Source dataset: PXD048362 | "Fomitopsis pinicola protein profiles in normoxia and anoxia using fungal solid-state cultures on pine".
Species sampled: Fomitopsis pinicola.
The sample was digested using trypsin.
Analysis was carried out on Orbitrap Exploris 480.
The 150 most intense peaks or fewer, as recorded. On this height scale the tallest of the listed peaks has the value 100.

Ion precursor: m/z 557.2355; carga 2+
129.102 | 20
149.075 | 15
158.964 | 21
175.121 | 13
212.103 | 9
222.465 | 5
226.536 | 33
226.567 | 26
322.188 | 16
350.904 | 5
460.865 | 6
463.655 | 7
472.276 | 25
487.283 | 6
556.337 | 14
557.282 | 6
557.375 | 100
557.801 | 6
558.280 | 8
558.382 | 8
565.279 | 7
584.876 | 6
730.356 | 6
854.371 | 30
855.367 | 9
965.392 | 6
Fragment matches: y1 = 175.121, y2 = 322.188, y4 = 565.279, y7 = 854.371, y8-NH3 = 965.392
Rank 1: MQSSDQDFR
P(correct): 0.99
Chemical formula: C44H68N14O18S
Calculated monoisotopic mass: 1112.4557 Da
Explained intensity: 17%
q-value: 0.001
Order not shown by the fragments: M1-Q2, S3-D5, Q6-D7